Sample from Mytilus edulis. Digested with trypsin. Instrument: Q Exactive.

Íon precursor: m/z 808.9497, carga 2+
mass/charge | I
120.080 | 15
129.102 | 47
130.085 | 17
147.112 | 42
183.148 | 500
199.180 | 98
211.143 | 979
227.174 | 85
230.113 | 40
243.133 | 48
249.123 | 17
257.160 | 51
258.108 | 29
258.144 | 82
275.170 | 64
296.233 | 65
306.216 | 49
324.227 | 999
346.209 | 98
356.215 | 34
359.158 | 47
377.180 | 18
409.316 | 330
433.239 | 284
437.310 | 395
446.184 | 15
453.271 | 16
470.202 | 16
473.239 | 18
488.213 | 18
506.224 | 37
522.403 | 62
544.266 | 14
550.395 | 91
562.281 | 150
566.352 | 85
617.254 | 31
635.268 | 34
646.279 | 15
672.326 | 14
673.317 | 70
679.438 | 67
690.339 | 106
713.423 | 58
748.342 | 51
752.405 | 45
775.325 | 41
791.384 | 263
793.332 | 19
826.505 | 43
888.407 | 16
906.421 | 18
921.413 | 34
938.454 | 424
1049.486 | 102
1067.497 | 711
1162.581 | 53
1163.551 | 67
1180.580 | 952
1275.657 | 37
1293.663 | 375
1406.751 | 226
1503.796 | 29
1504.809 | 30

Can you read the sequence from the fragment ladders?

The precursor appears at m/z 808.9497 with charge 2+; its neutral mass is 1615.885 Da.

Take water plus a proton (19.018) as the start and read the y series from the C-terminus:
y1 147.112: +128.094 = K
y2 275.170: +128.058 = Q
y3 346.209: +71.039 = A
y4 433.239: +87.030 = S
y5 562.281: +129.042 = E
y6 690.339: +128.058 = Q
y7 791.384: +101.045 = T
y8 938.454: +147.070 = F
y9 1067.497: +129.043 = E
y10 1180.580: +113.083 = L/I
y11 1293.663: +113.083 = L/I
y12 1406.751: +113.088 = L/I
y13 1503.796: +97.045 = P
From the last y ion to the whole peptide (MH+): 113.10 = L/I

Stepping through the b ions from the N-terminus, beginning from a proton (1.007):
b2 211.143: +210.136 = a gap that may be L/I + P (this step gives no order)
b3 324.227: +113.084 = L/I
b4 437.310: +113.083 = L/I
b5 550.395: +113.085 = L/I
b6 679.438: +129.043 = E
b7 826.505: +147.067 = F

Matched peptide: LPLIIEFTQESAQK. Calculated mass: 1615.882 Da. The masses do not tell L from I, so that choice is not read from the ladders.

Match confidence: 99%
Fragment assignments: 324.227 [b3] | 211.143 [b2] | 1180.580 [y10] | 1067.497 [y9] | 183.148 [a2] | 938.454 [y8] | 437.310 [b4] | 1293.663 [y11] | 409.316 [a4] | 433.239 [y4] | 791.384 [y7] | 1406.751 [y12] | 562.281 [y5] | 690.339 [y6] | 1049.486 [y9-H2O] | 199.180 [int. LI-CO] | 346.209 [y3] | 550.395 [b5] | 227.174 [int. LI] | 566.352 [int. PLIIE] | 258.144 [y2-NH3] | 673.317 [y6-NH3] | 1163.551 [y10-NH3] | 679.438 [b6] | 296.233 [a3] | 275.170 [y2] | 522.403 [a5] | 713.423 [int. PLIIEF] | 257.160 [y2-H2O] | 306.216 [b3-H2O] | 243.133 [int. IE] | 129.102 [y1-H2O] | 752.405 [y13 2+] | 826.505 [b7] | 147.112 [y1] | 230.113 [int. TQ] | 1275.657 [y11-H2O] | 506.224 [int. EFTQ] | 356.215 [int. IIE] | 1504.809 [y13 13C] | 258.108 [int. QE] | 1503.796 [y13] | 377.180 [int. FTQ] | 249.123 [int. FT] | 130.085 [y1-NH3] | 120.080 [imm F] | 446.184 [int. TQES] | 544.266 [y5-H2O] | 672.326 [y6-H2O]